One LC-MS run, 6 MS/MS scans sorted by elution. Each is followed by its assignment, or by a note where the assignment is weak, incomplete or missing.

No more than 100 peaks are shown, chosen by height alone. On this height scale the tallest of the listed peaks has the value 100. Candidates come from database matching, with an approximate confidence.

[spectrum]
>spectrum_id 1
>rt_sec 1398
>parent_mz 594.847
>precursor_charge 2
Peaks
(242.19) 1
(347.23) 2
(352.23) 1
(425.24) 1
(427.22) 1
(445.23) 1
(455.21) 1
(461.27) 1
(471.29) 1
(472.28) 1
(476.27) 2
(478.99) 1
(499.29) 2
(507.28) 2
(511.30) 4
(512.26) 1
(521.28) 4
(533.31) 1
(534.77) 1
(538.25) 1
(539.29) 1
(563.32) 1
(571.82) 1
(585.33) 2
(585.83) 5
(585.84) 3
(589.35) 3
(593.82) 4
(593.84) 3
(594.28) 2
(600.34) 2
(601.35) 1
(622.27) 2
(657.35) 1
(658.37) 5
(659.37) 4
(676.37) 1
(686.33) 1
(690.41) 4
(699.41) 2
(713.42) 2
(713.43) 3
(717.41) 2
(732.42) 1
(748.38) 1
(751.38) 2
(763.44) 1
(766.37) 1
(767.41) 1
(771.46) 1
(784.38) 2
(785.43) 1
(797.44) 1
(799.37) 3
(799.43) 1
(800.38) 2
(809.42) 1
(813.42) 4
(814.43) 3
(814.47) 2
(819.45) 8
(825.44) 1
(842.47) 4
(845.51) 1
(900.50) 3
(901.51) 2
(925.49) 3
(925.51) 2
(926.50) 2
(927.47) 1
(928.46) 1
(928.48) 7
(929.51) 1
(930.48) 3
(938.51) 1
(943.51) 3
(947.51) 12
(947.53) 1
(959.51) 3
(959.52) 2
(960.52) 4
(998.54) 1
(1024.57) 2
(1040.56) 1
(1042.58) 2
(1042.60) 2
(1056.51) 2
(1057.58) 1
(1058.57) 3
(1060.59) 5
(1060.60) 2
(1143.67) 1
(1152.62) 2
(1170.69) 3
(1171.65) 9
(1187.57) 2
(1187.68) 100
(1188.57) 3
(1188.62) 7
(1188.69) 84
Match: KLQETIETVK - high
Share of listed intensity explained: 37%
Backbone bonds with an ion: 9 of 9
Peaks accounted for: 242.19 (b2) | 347.23 (y3) | 352.23 (b3-H2O) | 476.27 (y4) | 499.29 (b4) | 585.84 (precursor-H2O²⁺) | 589.35 (y5) | 600.34 (b5) | 601.35 (b5+i) | 690.41 (y6) | 713.42 (b6) | 814.47 (a7) | 819.45 (y7) | 825.44 (b7-NH3) | 842.47 (b7) | 925.49 (b8-H2O) | 926.50 (b8-H2O+i) | 929.51 (y8-H2O) | 930.48 (y8-NH3) | 943.51 (b8) | 947.51 (y8) | 1024.57 (b9-H2O) | 1042.58 (b9) | 1060.59 (y9) | 1188.69 (precursor)

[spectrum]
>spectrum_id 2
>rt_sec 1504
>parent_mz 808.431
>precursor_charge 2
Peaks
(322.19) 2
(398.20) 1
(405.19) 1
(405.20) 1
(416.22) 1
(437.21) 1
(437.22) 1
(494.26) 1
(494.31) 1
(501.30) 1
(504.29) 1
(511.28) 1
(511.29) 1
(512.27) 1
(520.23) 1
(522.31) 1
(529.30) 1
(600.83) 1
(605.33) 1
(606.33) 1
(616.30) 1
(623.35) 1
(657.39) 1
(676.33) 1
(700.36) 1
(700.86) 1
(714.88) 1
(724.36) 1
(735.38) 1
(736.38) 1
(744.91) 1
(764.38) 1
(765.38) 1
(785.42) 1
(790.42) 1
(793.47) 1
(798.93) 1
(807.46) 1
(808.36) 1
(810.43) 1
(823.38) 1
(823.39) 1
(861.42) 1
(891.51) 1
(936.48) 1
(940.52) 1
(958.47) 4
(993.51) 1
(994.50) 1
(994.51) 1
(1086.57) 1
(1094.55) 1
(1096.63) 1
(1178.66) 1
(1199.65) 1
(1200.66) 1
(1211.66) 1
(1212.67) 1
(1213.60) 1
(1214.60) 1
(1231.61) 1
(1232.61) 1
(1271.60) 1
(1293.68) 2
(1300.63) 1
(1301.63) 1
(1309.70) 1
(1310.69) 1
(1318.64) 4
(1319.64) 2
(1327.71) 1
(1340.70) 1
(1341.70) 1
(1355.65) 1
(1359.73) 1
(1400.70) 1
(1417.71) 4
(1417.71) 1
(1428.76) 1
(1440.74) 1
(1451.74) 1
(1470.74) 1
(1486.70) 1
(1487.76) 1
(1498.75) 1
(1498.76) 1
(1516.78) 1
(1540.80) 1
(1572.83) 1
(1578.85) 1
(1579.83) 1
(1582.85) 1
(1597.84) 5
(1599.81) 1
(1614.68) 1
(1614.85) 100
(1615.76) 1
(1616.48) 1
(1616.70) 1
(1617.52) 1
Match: VVVSHTGIFRDEEK - fairly high
Share of listed intensity explained: 15%
Backbone bonds with an ion: 13 of 13
Protein: Small ribosomal subunit protein bS1 (D1631_12990, A0A3M7L991)
Peaks accounted for: 405.19 (y3) | 504.29 (b5-H2O) | 520.23 (y4) | 616.30 (y10²⁺) | 623.35 (b6) | 676.33 (y5) | 700.36 (y12-H2O²⁺) | 700.86 (y12-H2O²⁺+i) | 735.38 (b13²⁺) | 823.39 (y6) | 936.48 (y7) | 940.52 (b9) | 993.51 (y8) | 994.51 (y8+i) | 1094.55 (y9) | 1096.63 (b10) | 1211.66 (b11) | 1212.67 (b11+i) | 1213.60 (y10-H2O) | 1214.60 (y10-H2O+i) | 1231.61 (y10) | 1232.61 (y10+i) | 1300.63 (y11-H2O) | 1301.63 (y11-H2O+i) | 1318.64 (y11) | 1319.64 (y11+i) | 1340.70 (b12) | 1341.70 (b12+i) | 1417.71 (y12) | 1451.74 (b13-H2O) | 1498.76 (y13-H2O) | 1516.78 (y13)

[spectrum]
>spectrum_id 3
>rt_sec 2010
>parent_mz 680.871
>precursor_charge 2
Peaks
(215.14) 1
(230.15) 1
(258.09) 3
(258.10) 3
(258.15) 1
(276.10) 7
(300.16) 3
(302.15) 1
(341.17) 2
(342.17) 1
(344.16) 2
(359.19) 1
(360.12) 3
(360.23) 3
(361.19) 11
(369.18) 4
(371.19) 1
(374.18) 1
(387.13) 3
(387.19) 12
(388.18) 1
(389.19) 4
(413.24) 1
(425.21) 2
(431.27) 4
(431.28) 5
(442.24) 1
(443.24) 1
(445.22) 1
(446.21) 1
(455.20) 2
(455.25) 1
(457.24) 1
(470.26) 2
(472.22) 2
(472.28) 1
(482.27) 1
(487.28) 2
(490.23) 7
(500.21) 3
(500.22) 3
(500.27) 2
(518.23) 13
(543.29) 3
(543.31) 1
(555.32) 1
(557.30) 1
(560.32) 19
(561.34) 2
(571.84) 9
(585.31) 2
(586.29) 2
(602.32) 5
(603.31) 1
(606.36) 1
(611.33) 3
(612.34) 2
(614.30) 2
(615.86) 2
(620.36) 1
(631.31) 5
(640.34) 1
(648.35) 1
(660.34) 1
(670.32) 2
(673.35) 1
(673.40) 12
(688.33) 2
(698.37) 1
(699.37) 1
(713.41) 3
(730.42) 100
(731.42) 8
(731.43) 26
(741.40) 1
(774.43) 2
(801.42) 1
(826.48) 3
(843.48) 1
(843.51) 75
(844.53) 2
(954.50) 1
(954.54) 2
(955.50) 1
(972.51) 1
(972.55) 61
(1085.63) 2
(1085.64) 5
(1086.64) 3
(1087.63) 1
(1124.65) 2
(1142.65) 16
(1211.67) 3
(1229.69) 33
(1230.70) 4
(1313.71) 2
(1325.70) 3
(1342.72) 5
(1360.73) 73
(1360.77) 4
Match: MSGLEIGIEAGKR - high
Share of listed intensity explained: 82%
Backbone bonds with an ion: 10 of 12
Peaks accounted for: 258.09 (b3-H2O) | 258.15 (int SGL) | 276.10 (b3) | 300.16 (int GLE) | 360.23 (y3) | 361.19 (a4) | 371.19 (int GIEA) | 387.19 (int SGLE) | 389.19 (b4) | 413.24 (int GLEI) | 431.28 (y4) | 490.23 (a5) | 500.22 (b5-H2O) | 518.23 (b5) | 543.29 (y5-NH3) | 560.32 (y5) | 571.84 (y11²⁺) | 631.31 (b6) | 660.34 (a7) | 670.32 (b7-H2O) | 673.40 (y6) | 688.33 (b7) | 713.41 (y7-NH3) | 730.42 (y7) | 731.42 (y7+i) | 731.43 (y7+i) | 801.42 (b8) | 826.48 (y8-NH3) | 843.51 (y8) | 954.54 (y9-H2O) | 972.55 (y9) | 1085.63 (y10) | 1086.64 (y10+i) | 1124.65 (y11-H2O) | 1142.65 (y11) | 1211.67 (y12-H2O) | 1229.69 (y12) | 1360.73 (precursor)

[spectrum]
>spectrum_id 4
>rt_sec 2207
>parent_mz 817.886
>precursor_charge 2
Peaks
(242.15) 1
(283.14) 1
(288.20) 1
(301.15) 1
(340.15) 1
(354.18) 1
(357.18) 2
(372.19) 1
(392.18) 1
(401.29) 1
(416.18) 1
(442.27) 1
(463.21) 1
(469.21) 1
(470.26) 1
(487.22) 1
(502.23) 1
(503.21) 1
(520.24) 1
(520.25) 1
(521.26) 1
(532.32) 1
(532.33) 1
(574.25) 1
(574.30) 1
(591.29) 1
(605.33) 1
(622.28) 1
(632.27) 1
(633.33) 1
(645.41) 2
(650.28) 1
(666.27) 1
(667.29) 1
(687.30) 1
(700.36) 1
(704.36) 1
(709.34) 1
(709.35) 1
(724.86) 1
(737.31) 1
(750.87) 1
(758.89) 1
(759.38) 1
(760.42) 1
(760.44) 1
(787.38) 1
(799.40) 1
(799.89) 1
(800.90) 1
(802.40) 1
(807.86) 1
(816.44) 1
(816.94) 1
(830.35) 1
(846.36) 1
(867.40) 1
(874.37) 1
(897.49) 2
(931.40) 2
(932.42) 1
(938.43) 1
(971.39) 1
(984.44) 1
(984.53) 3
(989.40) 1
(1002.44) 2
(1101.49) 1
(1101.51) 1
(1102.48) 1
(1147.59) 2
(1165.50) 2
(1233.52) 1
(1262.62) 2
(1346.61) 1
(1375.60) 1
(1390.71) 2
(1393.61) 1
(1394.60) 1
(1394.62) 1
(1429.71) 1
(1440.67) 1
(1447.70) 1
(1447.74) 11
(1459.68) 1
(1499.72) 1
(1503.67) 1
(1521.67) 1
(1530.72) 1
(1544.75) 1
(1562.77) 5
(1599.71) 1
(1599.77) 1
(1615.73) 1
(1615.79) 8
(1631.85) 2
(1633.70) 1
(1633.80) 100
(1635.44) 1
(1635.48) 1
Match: IQDLYATYM[Oxidation]NMQK - low; else IQDLYATYMNM[Oxidation]QK - low
Peaks accounted for (first sequence): 242.15 (b2) | 340.15 (b3-NH3) | 357.18 (b3) | 442.27 (a4) | 470.26 (b4) | 520.25 (y4) | 574.25 (y9-H2O²⁺) | 605.33 (a5) | 633.33 (b5) | 667.29 (y5) | 704.36 (b6) | 787.38 (b7-H2O) | 830.35 (y6) | 867.40 (y7-CH4SO) | 931.40 (y7) | 984.44 (y8-H2O) | 1002.44 (y8) | 1101.51 (y9-CH4SO) | 1165.50 (y9) | 1375.60 (y11-H2O) | 1393.61 (y11) | 1394.60 (y11+i) | 1394.62 (y11+i) | 1503.67 (y12-H2O) | 1521.67 (y12)

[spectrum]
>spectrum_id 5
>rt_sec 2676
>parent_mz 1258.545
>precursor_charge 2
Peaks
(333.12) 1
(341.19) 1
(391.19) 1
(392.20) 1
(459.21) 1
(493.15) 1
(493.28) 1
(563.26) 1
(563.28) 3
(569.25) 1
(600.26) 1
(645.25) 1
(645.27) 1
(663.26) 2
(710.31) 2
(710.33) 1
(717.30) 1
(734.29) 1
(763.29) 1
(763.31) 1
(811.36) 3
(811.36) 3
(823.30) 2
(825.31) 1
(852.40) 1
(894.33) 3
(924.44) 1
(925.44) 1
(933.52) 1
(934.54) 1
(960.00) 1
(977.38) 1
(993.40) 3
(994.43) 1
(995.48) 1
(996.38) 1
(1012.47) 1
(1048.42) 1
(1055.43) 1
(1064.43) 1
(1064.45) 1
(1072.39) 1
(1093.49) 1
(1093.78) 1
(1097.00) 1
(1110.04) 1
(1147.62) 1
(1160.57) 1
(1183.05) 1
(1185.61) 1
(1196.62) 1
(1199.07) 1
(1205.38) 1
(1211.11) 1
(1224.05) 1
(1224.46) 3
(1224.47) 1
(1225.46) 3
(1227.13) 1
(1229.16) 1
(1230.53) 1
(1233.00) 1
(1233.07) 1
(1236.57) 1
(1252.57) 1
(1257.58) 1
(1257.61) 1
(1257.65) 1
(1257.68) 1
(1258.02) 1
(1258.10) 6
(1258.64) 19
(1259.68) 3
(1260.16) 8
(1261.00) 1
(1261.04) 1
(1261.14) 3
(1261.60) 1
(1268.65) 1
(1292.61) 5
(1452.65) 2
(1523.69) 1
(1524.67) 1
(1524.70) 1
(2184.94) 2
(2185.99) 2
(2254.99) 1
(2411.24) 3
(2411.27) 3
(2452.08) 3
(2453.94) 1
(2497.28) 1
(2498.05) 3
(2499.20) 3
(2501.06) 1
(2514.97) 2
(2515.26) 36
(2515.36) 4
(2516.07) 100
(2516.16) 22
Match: C[Carbamidomethyl]TAC[Carbamidomethyl]GLC[Carbamidomethyl]AVAC[Carbamidomethyl]PAEAITM[Oxidation]TASER - fairly high
Share of listed intensity explained: 46%
Backbone bonds with an ion: 15 of 22
Protein: NADH-quinone oxidoreductase subunit I (nuoI, A0A3M7LFL3)
Peaks accounted for: 333.12 (b3) | 391.19 (y3) | 493.15 (b4) | 563.28 (y5) | 645.25 (b6-H2O) | 663.26 (b6) | 710.31 (y6) | 811.36 (y7) | 823.30 (b7) | 894.33 (b8) | 924.44 (y8) | 925.44 (y8+i) | 993.40 (b9) | 995.48 (y9) | 1012.47 (y19²⁺) | 1064.43 (b10) | 1224.46 (b11) | 1225.46 (b11+i) | 1292.61 (y12) | 1452.65 (y13) | 1523.69 (y14) | 1524.70 (y14+i) | 2254.99 (y21) | 2516.07 (precursor)

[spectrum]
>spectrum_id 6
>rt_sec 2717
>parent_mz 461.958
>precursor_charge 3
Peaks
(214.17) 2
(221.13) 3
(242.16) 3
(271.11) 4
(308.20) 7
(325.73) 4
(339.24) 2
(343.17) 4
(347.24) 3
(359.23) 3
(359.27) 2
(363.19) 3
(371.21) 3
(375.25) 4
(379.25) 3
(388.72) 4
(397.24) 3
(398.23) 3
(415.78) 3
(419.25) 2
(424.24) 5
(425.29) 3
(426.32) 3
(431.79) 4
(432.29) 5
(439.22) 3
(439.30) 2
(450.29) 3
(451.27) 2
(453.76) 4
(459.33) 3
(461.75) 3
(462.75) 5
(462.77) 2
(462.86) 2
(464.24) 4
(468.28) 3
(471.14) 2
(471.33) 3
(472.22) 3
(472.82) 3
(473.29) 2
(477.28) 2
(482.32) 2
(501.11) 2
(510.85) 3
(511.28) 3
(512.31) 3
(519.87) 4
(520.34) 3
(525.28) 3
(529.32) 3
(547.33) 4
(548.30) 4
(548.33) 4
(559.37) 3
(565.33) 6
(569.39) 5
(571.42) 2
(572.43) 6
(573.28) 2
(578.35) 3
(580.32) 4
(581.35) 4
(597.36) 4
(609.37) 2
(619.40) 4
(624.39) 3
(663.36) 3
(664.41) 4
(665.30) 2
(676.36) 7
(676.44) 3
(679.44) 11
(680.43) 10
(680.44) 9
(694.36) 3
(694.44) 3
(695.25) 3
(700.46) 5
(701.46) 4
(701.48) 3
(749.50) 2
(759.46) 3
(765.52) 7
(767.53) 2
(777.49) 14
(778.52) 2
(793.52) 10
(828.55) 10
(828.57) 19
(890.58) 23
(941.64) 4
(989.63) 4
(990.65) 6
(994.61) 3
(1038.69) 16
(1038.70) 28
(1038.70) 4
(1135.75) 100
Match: FTPPIKELVLVK - high
Share of listed intensity explained: 32%
Backbone bonds with an ion: 7 of 11
Peaks accounted for: 221.13 (a2) | 308.20 (int PPI) | 339.24 (int PIK) | 359.27 (y3) | 379.25 (y10³⁺) | 468.28 (int PIKE) | 471.33 (y8²⁺) | 510.85 (y9-H2O²⁺) | 559.37 (y10-H2O²⁺) | 565.33 (int PPIKE) | 571.42 (y5) | 700.46 (y6) | 701.46 (y6+i) | 828.55 (y7) | 941.64 (y8) | 1038.69 (y9) | 1135.75 (y10)

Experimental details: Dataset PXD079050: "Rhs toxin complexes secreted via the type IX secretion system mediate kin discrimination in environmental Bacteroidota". Biological source: Chryseobacterium nematophagum. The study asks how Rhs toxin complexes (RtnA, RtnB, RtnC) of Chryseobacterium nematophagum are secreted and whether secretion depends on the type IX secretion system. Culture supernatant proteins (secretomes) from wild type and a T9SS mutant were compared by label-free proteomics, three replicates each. Recorded for this sample: material: culture supernatant (secreted proteins); time: overnight culture; extract: TCA precipitation. The protease used was trypsin. Spectra were acquired on timsTOF HT.